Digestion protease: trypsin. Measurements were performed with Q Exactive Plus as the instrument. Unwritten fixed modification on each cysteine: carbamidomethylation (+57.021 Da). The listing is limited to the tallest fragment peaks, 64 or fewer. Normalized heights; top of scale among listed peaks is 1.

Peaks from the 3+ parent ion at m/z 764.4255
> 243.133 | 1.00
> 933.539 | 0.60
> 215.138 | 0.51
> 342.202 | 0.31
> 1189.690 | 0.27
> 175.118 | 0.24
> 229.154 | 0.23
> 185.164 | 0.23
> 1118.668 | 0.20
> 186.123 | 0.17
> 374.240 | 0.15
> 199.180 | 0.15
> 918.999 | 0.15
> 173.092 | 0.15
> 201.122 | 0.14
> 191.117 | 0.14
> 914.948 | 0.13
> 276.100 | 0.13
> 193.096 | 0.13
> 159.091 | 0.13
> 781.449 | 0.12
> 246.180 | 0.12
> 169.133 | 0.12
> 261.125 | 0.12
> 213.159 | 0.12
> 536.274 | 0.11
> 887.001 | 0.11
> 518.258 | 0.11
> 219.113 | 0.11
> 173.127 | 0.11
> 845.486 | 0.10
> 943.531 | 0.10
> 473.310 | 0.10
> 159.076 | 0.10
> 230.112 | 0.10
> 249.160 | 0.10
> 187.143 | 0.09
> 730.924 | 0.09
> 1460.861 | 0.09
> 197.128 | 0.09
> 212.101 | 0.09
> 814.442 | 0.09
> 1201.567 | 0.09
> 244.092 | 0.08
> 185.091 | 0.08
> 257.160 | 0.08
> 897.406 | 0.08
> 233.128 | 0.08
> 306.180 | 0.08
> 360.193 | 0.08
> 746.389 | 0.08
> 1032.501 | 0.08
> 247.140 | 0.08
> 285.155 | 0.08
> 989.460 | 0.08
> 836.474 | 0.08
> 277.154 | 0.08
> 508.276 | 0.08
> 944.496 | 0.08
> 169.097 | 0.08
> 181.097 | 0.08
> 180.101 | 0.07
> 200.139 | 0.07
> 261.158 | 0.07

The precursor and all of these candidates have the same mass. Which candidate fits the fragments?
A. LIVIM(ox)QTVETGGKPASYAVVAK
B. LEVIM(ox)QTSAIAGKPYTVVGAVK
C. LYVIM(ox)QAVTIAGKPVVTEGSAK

Candidate B: LEVIM(ox)QTSAIAGKPYTVVGAVK. Ion matches (b and y): 0 for A, 14 for B and 1 for C.

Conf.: 99%
Fragment ions: y2 (246.180), y4 (374.240), y5 (473.310), y8 (836.474), y9 (933.539), y11 (1118.668), y12 (1189.690), y15 (1460.861), y15(2+) (730.924), y16(2+) (781.449), y17(2+) (845.486), y18(2+) (918.999), b2 (243.133), b3 (342.202), y2-NH3 (229.154), y18-CH4SO(2+) (887.001), a2 (215.138), int SA (159.076), int TV-CO (173.127), int VI-CO (185.164), int GK (186.123), int TV (201.122), int QT-H2O (212.101), int VI (213.159), int QT (230.112), int AGK (257.160), int IM(ox) (261.125), int M(ox)Q (276.100), int VIM(ox) (360.193)